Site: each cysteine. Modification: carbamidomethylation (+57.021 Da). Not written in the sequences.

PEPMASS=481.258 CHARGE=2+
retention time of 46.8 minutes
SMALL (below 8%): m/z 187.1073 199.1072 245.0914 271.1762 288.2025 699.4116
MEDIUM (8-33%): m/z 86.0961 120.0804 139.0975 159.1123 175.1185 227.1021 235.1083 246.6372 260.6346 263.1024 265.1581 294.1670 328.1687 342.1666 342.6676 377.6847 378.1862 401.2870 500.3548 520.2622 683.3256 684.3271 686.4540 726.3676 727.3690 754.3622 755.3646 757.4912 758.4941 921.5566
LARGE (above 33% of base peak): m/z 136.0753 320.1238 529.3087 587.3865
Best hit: [Formyl]-SFGLPSIGR
ID confidence: 80%
Lower-ranked matches: S[Formyl]FGLPSIGR, probability 5%
From protein: Propionyl-CoA carboxylase alpha chain, mitochondrial (Pcca, Q91ZA3); Species: Mus musculus; Precursor neutral mass: 960.501 Da
Fragment assignments for the leading candidate: 86.10 Imm-L/I | 120.08 Imm-F | 175.12 y(1) | 235.11 a(2) | 245.09 b(2)-H2O | 263.10 b(2) | 265.16 y(5)++ | 320.12 b(3) | 529.31 y(5) | 699.41 y(7)

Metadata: Biological source: Mus musculus. Sample conditions: material: keratinocytes; genotype: Cre-inducible TurboID-MAP3K1 transgenic. Digestion was done with trypsin. Measured on Orbitrap Eclipse (HCD).